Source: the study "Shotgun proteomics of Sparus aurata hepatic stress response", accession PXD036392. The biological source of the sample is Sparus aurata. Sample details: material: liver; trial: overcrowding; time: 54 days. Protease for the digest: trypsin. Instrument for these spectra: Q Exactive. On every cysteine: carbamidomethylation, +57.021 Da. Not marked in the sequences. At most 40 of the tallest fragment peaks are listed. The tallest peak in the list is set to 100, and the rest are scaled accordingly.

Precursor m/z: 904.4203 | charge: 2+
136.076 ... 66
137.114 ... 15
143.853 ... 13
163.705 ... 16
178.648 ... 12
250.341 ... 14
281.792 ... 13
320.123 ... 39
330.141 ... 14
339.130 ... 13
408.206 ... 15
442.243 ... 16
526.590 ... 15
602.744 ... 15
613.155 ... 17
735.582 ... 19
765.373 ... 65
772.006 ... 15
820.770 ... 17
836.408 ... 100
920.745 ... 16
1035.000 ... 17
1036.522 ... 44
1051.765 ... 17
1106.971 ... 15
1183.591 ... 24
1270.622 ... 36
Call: SSYAESFSIAGSNVSSSK
ID confidence: 90%
Modified residues: none; Chemical formula: C76H118N20O31; Calculated monoisotopic mass: 1806.8272 Da; Precursor error: -0.6 ppm; Explained intensity: 59%; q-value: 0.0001; Protein's organism: Sparus aurata; Order taken from the database: S1-E5, S8-I9, G11-V14, S15-K18
Peak labels:
y4 408.206
y8 765.373
y9 836.408
y11 1036.522
y12 1183.591
y13 1270.622
b3-18 320.123
internal-AGSN 330.141
imm Y 136.076